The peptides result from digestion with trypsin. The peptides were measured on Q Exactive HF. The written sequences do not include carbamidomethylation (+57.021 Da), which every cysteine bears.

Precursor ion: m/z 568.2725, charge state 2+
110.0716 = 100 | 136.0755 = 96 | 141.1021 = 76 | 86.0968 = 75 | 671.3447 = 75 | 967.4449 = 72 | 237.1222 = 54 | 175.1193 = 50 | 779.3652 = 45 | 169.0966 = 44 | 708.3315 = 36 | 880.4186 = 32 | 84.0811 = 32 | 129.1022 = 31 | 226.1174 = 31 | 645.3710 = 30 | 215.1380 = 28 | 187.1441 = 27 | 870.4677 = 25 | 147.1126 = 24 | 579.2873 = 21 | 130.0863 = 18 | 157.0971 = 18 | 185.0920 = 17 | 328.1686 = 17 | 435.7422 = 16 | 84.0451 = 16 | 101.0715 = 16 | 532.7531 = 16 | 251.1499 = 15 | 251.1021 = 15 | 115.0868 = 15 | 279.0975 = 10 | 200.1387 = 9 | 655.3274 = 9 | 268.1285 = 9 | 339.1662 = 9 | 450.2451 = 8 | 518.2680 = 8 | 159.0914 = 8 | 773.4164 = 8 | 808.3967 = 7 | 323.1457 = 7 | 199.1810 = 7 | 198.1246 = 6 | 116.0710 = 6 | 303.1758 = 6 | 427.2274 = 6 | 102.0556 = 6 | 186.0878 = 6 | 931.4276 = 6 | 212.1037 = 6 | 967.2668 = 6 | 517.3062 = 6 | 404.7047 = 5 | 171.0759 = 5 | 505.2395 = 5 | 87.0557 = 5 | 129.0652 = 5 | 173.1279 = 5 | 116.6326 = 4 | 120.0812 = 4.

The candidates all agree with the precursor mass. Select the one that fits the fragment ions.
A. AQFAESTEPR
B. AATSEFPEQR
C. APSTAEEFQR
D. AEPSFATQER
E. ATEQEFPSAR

C

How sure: 0.99
Fragment assignments: 84.0451: imm E-18; 101.0715: imm Q; 102.0556: imm E; 120.0812: imm F; 141.1021: a2; 169.0966: b2; 175.1193: y1; 303.1758: y2; 339.1662: b4-18; 450.2451: y3; 532.7531: y9^2; 579.2873: y4; 708.3315: y5; 779.3652: y6; 880.4186: y7; 967.4449: y8